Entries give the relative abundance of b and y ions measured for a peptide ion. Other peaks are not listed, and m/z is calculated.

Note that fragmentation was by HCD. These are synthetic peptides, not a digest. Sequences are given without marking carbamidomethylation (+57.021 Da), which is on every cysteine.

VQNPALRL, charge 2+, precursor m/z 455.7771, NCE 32
228.134; 35.0 b2
285.192; 11.0 y5²⁺
288.203; 4.0 y2
342.177; 5.0 b3
401.287; 4.0 y3
406.243; 1.0 y7²⁺
472.324; 6.0 y4
569.377; 76.0 y5
683.420; 100.0 y6
811.478; 7.0 y7

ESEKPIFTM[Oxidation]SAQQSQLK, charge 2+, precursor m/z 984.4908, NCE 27
260.197; 7.0 y2
346.124; 21.0 b3
388.255; 4.0 y3
474.219; 26.0 b4
475.287; 8.0 y4
603.346; 7.0 y5
684.356; 30.0 b6
731.405; 7.0 y6
747.885; 21.0 y13²⁺
790.867; 4.0 b14²⁺
802.442; 4.0 y7
811.932; 36.0 y14²⁺
831.425; 20.0 b7
876.453; 12.0 y15²⁺
889.474; 21.0 y8
911.438; 19.0 b16²⁺
919.969; 16.0 y16²⁺
932.472; 6.0 b8
1036.509; 14.0 y9
1137.557; 23.0 y10
1284.625; 38.0 y11
1397.709; 5.0 y12
1494.762; 100.0 y13

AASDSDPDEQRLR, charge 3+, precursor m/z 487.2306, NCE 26
143.081; 13.0 b2
175.119; 1.0 y1
230.114; 2.0 b3
286.685; 2.0 y4²⁺
351.206; 5.0 y5²⁺
457.246; 51.0 y7²⁺
514.760; 4.0 y8²⁺
558.276; 24.0 y9²⁺
615.789; 17.0 y10²⁺
659.305; 100.0 y11²⁺
694.824; 12.0 y12²⁺

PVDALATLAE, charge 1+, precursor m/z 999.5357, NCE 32
148.060; 1.0 y1
197.128; 13.0 b2
219.098; 3.0 y2
312.155; 65.0 b3
332.182; 2.0 y3
383.193; 100.0 b4
433.229; 1.0 y4
496.277; 44.0 b5
567.314; 37.0 b6
668.361; 20.0 b7
781.445; 4.0 b8
852.483; 4.0 b9